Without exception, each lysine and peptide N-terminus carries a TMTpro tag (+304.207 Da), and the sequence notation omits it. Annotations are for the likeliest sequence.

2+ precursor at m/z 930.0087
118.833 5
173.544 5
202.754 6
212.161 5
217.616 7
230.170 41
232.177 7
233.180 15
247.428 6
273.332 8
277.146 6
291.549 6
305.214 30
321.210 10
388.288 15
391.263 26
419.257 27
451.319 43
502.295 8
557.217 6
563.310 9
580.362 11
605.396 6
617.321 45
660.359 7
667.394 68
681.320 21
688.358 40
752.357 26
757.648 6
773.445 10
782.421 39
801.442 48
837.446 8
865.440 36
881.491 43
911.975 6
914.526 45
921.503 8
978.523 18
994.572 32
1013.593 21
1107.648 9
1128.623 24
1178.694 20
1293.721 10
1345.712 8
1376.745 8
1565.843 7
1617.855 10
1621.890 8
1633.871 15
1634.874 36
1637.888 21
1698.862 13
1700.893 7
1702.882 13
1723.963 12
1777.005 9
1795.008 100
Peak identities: y1 451.319 | y2 580.362 | y3 667.394 | y4 782.421 | y5 881.491 | y6 994.572 | y7 1107.648 | y8 1178.694 | y9 1293.721 | b1 419.257 | b3 681.320 | b4 752.357 | b5 865.440 | b6 978.523 | b2-CH4SO 502.295 | b3-CH4SO 617.321 | b4-CH4SO 688.358 | b5-CH4SO 801.442 | b6-CH4SO 914.526 | b7-CH4SO 1013.593 | b8-CH4SO 1128.623 | a1 391.263 | a5 837.446 | intact tag 305.214
Putative peptide: NM(ox)DAIIVDSEK
Confidence: confident
Also possible: none
Modified residues: oxidation on M2
Chemical formula: C67[13C]14H137N15[15N]4O27S
Calculated monoisotopic mass: 1858.0003 Da
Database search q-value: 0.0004
Taxon: Mus musculus

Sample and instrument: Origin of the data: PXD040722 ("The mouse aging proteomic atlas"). The sample is from Mus musculus. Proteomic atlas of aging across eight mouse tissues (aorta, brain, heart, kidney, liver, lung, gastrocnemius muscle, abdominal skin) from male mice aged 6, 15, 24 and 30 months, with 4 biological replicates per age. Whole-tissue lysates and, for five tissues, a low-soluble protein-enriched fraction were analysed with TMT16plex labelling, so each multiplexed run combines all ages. Sample conditions: strain: C57BL/6J; genotype: wild type; mixed in run: ages 6, 15, 24 and 30 months. Enzyme used for proteolysis: trypsin. Spectra were acquired on Orbitrap Fusion Lumos.